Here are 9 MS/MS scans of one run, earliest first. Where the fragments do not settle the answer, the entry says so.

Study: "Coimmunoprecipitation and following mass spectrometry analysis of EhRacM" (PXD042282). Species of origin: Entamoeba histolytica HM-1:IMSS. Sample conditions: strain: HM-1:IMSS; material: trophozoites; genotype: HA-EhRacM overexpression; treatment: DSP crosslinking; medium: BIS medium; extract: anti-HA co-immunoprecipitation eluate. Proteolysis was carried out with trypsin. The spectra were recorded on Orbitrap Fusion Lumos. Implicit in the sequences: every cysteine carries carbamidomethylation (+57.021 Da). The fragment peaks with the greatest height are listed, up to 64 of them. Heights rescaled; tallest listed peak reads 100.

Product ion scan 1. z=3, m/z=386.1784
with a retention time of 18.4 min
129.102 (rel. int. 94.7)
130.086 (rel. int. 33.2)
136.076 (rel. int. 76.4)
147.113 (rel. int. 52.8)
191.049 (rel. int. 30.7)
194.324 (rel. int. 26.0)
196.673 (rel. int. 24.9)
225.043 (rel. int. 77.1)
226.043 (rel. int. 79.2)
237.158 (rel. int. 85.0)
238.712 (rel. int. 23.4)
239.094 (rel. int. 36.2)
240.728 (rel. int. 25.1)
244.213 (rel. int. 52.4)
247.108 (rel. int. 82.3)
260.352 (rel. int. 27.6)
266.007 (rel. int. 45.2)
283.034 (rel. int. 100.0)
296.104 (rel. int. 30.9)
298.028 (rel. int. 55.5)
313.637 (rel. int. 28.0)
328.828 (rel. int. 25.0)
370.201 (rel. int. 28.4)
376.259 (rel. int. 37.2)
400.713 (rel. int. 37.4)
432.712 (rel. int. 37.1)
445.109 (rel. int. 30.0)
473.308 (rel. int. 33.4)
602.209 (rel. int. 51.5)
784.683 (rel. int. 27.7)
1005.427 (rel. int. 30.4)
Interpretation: EYM[+15.9949]EDPTKK 0.80
Fragment annotation: y1-H2O (129.10) | y1-NH3 (130.09) | imm Y (136.08) | y1 (147.11) | y4 2+ (237.16) | y3 (376.26) | y7-CH4SO 2+ (400.71) | y7 2+ (432.71) | y4 (473.31)

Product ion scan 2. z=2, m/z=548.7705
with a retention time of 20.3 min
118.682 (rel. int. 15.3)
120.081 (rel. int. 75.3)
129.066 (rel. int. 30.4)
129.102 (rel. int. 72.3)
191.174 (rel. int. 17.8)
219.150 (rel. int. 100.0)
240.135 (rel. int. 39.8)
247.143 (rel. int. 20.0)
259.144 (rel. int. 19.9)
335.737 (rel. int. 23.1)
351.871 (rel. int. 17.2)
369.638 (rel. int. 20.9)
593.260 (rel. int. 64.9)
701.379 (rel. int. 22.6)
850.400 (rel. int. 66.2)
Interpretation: FVEKPSM[+15.9949]DK 0.60
Fragment annotation: imm F (120.08) | y1-H2O (129.10) | a2 (219.15) | b2 (247.14) | y5 (593.26) | y7 (850.40)

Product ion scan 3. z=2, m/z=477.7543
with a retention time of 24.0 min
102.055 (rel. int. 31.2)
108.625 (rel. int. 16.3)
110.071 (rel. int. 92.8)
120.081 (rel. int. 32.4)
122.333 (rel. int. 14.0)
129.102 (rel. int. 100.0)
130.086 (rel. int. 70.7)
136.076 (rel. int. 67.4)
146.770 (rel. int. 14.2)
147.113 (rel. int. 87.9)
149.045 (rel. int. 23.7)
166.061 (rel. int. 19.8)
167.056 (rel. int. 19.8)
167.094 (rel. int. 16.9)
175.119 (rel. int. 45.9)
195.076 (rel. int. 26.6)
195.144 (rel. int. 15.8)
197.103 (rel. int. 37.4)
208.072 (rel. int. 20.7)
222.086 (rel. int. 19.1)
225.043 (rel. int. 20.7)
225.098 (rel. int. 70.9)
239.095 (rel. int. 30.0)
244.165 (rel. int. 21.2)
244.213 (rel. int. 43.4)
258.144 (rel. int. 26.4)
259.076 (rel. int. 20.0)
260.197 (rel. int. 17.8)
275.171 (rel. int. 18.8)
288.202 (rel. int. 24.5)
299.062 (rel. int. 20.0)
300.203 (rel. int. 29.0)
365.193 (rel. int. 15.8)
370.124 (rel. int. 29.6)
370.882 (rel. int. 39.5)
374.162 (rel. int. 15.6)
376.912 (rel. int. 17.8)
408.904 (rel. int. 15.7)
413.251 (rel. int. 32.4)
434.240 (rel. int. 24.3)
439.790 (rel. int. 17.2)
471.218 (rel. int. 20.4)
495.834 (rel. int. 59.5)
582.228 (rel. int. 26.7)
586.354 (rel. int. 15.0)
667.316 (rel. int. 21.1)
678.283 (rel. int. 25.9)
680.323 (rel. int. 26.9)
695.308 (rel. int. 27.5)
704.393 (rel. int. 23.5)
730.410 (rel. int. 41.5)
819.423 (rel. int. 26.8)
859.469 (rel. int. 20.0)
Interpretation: SHNENLLK 0.90
Elemental formula: C40H67N13O14 | Calculated mass: 953.4930 Da | Mass error: +1.0 ppm | Backbone bonds with an ion: 6 of 7 | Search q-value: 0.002
Fragment annotation: imm E (102.06) | imm H (110.07) | y1-H2O (129.10) | y1-NH3 (130.09) | y1 (147.11) | a2 (197.10) | b2 (225.10) | y4 2+ (244.17) | y2 (260.20) | y7 2+ (434.24) | int NENL (471.22) | b5 (582.23) | a6 (667.32) | b6-NH3 (678.28) | b6 (695.31) | y6 (730.41)

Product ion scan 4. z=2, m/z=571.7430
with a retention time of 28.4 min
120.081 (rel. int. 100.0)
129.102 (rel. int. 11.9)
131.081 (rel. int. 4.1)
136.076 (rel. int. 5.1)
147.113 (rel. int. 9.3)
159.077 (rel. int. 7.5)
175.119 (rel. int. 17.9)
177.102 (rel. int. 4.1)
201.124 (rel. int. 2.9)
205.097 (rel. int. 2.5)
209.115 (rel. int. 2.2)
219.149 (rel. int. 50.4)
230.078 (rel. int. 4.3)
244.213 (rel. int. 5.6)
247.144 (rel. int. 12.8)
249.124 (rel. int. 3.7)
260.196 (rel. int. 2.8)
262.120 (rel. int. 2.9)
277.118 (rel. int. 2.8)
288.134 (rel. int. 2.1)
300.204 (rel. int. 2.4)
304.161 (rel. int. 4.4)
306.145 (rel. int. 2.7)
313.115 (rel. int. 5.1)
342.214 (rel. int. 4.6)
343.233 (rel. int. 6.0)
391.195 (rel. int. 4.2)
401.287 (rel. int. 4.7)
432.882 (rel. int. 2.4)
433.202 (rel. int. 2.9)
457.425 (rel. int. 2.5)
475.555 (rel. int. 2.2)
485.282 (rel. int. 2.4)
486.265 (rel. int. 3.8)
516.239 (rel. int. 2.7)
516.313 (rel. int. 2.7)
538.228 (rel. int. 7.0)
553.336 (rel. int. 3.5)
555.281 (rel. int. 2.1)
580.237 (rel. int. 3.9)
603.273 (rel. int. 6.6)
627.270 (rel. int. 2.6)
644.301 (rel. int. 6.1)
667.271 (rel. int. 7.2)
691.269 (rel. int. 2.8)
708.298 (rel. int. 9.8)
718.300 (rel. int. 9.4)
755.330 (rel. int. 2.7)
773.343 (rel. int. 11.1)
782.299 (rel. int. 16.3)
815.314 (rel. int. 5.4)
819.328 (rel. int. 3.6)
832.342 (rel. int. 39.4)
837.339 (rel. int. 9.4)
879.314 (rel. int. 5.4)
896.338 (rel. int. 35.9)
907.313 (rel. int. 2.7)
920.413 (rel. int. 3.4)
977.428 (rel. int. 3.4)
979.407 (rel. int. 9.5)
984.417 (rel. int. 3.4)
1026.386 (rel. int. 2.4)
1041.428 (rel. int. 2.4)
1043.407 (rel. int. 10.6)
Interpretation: TGFEQM[+15.9949]EER 0.99
Elemental formula: C46H71N13O19S | Calculated mass: 1141.4710 Da | Mass error: +0.4 ppm | Backbone bonds with an ion: 8 of 8 | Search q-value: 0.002
Fragment annotation: imm F (120.08) | a2 (131.08) | b2 (159.08) | y1 (175.12) | b3-H2O (288.13) | y2 (304.16) | b3 (306.15) | y3 (433.20) | y4-CH4SO (516.24) | y4 (580.24) | y5-CH4SO (644.30) | y5-NH3 (691.27) | y5 (708.30) | y6-CH4SO (773.34) | y6-H2O (819.33) | y6 (837.34) | y7-CH4SO (920.41) | y8-CH4SO (977.43) | y7 (984.42) | y8 (1041.43)
Probably mixed in: VFNDEM[+15.9949]TDR, 2+, precursor 571.74. Ions: b2 (247.14) | y3 (391.20) | y4 (538.23) | y5 (667.27) | y6 (782.30) | y7 (896.34) | y8 (1043.41)

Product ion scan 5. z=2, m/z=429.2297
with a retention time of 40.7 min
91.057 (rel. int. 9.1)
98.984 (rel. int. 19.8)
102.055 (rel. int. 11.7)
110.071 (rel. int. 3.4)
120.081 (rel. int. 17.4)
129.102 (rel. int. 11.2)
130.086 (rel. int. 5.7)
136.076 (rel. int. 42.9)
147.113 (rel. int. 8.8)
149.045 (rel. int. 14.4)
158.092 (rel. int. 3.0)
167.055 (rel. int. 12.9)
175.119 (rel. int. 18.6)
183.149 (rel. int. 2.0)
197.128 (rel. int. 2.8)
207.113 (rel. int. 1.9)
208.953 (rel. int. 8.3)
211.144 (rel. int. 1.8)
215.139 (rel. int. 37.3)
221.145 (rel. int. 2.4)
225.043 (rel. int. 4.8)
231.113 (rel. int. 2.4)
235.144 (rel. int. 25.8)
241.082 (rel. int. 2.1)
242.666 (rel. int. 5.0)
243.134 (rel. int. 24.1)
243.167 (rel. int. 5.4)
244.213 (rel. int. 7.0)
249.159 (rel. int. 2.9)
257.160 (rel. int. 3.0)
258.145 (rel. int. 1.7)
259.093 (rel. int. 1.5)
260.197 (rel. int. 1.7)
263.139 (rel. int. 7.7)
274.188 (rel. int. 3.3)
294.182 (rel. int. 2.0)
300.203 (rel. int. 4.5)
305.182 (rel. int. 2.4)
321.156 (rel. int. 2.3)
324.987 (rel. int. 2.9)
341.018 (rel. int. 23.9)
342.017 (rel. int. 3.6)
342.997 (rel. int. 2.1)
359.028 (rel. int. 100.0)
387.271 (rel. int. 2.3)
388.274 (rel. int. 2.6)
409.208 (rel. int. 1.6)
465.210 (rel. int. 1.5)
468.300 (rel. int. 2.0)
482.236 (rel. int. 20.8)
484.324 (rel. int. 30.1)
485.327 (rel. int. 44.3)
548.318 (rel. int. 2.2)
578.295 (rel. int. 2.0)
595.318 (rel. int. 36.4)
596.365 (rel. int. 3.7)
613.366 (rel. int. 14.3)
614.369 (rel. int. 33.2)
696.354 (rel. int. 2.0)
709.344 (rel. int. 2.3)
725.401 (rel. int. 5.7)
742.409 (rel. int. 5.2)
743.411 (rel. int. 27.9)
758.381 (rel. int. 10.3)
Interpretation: VYIGSYR 0.70; VYLGSYR 0.05
The sequence fits with Ile and with Leu.
Fragment annotation (top candidate): imm Y (136.08) | y1-NH3 (158.09) | y1 (175.12) | a2 (235.14) | int IGS (258.15) | b2 (263.14) | y2-NH3 (321.16) | y4-NH3 (465.21) | y4 (482.24) | y5-NH3 (578.30) | y5 (595.32) | y6 (758.38)
Probably mixed in: LEEPIVR, 2+, precursor 428.25. Ions: b2 (243.13) | y2 (274.19) | y3 (387.27) | y4 (484.32) | y5 (613.37) | y6 (742.41)

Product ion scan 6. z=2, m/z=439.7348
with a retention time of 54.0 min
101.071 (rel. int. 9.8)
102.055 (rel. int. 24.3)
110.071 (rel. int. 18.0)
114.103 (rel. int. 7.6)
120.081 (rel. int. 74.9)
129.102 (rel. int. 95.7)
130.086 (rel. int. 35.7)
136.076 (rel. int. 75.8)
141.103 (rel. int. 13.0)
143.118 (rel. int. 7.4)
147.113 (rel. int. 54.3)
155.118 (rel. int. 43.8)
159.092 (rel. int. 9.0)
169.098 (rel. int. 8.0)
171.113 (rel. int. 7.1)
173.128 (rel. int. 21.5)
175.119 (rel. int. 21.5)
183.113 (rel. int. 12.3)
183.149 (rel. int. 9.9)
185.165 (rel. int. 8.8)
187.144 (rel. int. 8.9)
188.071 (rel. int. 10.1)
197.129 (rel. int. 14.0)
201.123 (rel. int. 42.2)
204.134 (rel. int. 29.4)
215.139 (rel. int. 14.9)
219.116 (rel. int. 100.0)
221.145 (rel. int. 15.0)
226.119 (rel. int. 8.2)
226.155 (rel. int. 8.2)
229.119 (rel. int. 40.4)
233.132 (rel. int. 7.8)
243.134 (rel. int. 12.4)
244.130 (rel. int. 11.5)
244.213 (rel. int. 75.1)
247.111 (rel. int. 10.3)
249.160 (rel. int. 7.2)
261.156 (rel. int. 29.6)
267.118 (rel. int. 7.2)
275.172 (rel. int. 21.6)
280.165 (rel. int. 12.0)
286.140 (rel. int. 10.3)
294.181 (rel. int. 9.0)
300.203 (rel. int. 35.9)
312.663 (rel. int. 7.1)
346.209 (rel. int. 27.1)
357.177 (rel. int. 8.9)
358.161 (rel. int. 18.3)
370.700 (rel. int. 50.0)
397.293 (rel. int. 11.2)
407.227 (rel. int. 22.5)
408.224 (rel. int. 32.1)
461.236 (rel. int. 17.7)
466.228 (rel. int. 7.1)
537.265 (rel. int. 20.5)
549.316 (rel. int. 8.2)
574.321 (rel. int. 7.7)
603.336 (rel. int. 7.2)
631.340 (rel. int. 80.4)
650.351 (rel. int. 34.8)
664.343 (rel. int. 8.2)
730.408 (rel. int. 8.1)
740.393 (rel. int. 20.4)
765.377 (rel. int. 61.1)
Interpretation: IDLEFNK 0.98
Elemental formula: C40H63N9O13 | Calculated mass: 877.4545 Da | Mass error: +0.6 ppm | Backbone bonds with an ion: 6 of 6 | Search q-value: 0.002
Fragment annotation: imm E (102.06) | imm F (120.08) | y1-H2O (129.10) | y1-NH3 (130.09) | y1 (147.11) | a2 (201.12) | b2 (229.12) | y2-NH3 (244.13) | y2 (261.16) | int DLE (358.16) | y3 (408.22) | y4 (537.27) | y5 (650.35) | y6 (765.38)

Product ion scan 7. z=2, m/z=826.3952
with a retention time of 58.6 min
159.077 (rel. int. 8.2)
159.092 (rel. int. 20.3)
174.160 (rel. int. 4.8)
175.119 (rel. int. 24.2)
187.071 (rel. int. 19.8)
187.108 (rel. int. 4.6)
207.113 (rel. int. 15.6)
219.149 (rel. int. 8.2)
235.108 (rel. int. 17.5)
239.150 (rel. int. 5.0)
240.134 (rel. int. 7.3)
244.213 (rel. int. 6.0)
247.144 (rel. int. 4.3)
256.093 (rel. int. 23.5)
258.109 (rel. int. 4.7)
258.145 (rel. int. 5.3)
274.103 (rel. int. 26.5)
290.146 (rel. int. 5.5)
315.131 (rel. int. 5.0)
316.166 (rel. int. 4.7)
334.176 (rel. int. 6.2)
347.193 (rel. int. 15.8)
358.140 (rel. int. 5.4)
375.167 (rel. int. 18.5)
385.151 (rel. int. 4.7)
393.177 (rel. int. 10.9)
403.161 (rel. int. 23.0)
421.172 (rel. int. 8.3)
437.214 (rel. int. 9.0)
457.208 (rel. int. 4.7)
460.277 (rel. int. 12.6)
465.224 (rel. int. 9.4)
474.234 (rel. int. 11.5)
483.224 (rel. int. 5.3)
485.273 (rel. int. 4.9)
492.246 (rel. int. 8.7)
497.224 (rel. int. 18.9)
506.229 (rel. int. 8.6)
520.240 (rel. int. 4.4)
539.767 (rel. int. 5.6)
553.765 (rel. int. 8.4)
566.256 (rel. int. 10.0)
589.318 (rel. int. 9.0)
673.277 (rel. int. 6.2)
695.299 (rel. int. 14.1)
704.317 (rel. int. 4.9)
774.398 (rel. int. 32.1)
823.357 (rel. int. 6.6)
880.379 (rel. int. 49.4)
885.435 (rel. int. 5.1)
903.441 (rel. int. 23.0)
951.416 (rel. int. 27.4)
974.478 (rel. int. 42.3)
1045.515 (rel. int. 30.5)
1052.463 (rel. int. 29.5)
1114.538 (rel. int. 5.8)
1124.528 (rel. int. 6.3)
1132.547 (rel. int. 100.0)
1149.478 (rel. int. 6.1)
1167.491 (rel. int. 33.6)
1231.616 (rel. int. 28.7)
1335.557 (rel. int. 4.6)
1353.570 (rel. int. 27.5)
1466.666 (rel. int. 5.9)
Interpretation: no reliable match

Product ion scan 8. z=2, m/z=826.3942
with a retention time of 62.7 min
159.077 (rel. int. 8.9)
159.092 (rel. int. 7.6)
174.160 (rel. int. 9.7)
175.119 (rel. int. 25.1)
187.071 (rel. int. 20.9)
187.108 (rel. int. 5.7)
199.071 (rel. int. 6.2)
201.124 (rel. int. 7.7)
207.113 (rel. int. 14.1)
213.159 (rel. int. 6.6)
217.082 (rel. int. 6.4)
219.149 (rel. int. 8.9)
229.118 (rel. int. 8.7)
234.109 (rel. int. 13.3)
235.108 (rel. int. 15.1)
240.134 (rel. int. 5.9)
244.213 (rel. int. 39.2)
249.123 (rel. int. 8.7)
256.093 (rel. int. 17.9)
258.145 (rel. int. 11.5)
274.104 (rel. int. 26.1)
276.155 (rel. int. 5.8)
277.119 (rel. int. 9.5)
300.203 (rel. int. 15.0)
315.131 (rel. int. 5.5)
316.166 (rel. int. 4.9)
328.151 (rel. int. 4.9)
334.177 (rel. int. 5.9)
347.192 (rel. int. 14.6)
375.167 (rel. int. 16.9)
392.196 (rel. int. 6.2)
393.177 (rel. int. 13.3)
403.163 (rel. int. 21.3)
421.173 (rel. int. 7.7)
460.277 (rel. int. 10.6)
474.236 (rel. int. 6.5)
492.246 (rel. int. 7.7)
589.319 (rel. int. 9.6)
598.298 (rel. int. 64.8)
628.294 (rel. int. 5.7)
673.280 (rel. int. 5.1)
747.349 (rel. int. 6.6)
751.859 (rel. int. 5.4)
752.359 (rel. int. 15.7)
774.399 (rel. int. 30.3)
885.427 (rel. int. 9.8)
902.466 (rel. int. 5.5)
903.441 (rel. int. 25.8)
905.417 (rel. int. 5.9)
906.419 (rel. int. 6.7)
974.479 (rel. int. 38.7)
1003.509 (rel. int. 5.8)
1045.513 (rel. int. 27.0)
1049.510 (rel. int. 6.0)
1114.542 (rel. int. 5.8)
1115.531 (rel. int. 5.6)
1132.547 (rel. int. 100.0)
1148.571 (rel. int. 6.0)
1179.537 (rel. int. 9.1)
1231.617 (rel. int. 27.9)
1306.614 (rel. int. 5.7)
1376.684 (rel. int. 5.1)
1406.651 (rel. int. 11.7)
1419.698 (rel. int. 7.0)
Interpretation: unknown

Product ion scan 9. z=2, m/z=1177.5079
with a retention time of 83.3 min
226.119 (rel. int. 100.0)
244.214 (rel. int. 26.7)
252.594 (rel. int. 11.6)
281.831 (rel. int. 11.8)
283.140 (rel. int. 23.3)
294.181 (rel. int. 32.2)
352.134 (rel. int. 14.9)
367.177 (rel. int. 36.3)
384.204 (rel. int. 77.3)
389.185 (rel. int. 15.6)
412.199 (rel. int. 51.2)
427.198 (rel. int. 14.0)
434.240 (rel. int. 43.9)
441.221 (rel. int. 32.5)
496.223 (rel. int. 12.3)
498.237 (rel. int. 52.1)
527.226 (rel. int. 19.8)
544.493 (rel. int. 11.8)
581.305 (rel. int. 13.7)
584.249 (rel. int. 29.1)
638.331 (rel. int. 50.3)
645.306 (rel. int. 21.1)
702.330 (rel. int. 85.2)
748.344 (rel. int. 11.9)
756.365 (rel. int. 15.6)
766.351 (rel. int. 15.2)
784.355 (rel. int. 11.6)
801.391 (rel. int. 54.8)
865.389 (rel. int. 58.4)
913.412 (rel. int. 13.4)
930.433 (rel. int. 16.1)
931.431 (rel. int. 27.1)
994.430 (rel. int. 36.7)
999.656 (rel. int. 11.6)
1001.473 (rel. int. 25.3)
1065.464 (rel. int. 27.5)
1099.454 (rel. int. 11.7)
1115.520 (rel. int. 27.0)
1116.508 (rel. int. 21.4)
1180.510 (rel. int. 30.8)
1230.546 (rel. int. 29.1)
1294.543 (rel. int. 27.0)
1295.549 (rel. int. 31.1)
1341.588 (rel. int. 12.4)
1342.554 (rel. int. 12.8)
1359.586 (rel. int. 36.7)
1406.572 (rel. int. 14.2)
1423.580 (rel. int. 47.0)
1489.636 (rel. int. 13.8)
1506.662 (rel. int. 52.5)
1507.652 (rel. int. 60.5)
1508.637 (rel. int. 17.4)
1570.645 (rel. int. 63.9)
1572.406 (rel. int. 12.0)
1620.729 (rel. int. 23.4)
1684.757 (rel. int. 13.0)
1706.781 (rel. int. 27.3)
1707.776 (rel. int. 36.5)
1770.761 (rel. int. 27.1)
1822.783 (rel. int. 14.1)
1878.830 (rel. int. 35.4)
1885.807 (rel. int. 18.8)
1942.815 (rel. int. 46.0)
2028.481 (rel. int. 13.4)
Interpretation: GPAWGNSLFEDNAEYGFGM[+15.9949]FK as its M+1 isotope 0.90
Elemental formula: C108H145N25O33S | Calculated mass: 2352.0157 Da | Backbone bonds with an ion: 14 of 20
Fragment annotation: b3 (226.12) | y2 (294.18) | int FGM[+15.9949] (352.13) | a4 (384.20) | b4 (412.20) | y4-CH4SO (434.24) | y3 (441.22) | y4 (498.24) | y5-CH4SO (581.31) | y6-CH4SO (638.33) | y5 (645.31) | y6 (702.33) | b8-NH3 (766.35) | y7-CH4SO (801.39) | y7 (865.39) | b9-NH3 (913.41) | b9 (930.43) | b9 iso1 (931.43) | y8 (994.43) | y9-CH4SO (1001.47) | y9 (1065.46) | y10-CH4SO (1115.52) | y11-CH4SO (1230.55) | y11 (1294.54) | y11 iso1 (1295.55) | b13-H2O (1341.59) | b13-NH3 (1342.55) | b13 (1359.59) | y12-NH3 (1406.57) | y12 (1423.58) | y13 (1570.65) | y15 (1770.76)